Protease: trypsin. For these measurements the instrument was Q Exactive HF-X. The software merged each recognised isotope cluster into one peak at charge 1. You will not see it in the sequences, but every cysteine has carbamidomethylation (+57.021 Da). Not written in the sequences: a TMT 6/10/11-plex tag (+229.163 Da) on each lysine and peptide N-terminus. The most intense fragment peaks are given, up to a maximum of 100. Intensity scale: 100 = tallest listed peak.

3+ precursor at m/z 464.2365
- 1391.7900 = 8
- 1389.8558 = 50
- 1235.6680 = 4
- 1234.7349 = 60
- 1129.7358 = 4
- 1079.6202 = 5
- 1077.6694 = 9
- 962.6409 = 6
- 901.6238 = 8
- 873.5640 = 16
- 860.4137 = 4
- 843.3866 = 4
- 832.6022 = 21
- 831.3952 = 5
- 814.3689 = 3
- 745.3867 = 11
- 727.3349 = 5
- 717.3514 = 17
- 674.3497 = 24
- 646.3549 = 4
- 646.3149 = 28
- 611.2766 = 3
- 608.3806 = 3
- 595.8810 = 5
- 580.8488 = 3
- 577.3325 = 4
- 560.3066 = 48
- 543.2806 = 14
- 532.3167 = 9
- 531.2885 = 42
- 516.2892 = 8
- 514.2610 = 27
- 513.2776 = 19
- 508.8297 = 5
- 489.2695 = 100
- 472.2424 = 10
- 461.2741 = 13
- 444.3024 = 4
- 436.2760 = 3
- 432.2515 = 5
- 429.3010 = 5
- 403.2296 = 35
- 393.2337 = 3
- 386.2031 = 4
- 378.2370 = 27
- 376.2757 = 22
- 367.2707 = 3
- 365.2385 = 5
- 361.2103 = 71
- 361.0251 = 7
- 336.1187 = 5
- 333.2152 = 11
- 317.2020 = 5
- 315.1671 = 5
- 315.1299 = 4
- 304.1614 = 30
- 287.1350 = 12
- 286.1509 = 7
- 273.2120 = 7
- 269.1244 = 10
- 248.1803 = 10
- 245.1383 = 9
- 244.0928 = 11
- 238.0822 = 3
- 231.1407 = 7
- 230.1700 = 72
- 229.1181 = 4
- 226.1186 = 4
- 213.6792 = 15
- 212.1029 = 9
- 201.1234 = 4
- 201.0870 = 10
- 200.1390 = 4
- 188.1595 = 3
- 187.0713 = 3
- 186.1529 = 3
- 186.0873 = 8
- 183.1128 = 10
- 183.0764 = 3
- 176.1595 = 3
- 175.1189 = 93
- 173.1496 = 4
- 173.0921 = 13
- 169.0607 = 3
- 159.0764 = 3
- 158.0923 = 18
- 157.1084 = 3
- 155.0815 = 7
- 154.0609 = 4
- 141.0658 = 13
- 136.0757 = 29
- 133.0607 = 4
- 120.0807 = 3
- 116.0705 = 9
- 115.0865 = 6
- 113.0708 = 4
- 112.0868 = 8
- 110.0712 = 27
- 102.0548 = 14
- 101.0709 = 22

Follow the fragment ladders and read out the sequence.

The uncharged mass of the precursor at m/z 464.2365 (3+) is 1389.688 Da.

y ladder, read from the C-terminal end, beginning with water plus a proton (19.018):
y1 175.1189: +156.1011 = R
y2 304.1614: +129.0425 = E
y3 403.2296: +99.0682 = V
y4 531.2885: +128.0589 = Q
y5 646.3149: +115.0264 = D
y6 717.3514: +71.0365 = A
y7 831.3952: +114.0438 = N
End of the y ladder to MH+: 559.30 = a gap of unknown composition

Series: b; read from: N-terminus; start: a proton (1.007):
b1 361.2103: +360.2030 = M with the terminal +229.16
b2 489.2695: +128.0592 = Q
b3 560.3066: +71.0371 = A
b4 674.3497: +114.0431 = N
b5 745.3867: +71.0370 = A
b6 860.4137: +115.0270 = D

It matches MQANADQVER, which is 1389.687 Da by calculation.

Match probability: 99%
Explained peaks:
101.0709 → Imm-Q
102.0548 → Imm-E
112.0868 → Imm-R-NH3
157.1084 → y1-H2O
158.0923 → y1-NH3
159.0764 → int AD-CO
175.1189 → y1
186.0873 → int AN
187.0713 → int AD
201.1234 → int VE-CO
229.1181 → int VE
230.1700 → cleaved tag
244.0928 → int DQ
286.1509 → y2-H2O
287.1350 → y2-NH3
304.1614 → y2
315.1299 → int ADQ
333.2152 → a1
361.2103 → b1
386.2031 → y3-NH3
403.2296 → y3
461.2741 → a2
472.2424 → b2-NH3
489.2695 → b2
513.2776 → y4-H2O
514.2610 → y4-NH3
531.2885 → y4
532.3167 → a3
543.2806 → b3-NH3
560.3066 → b3
646.3149 → y5
646.3549 → a4
674.3497 → b4
717.3514 → y6
745.3867 → b5
814.3689 → y7-NH3
831.3952 → y7
843.3866 → b6-NH3
860.4137 → b6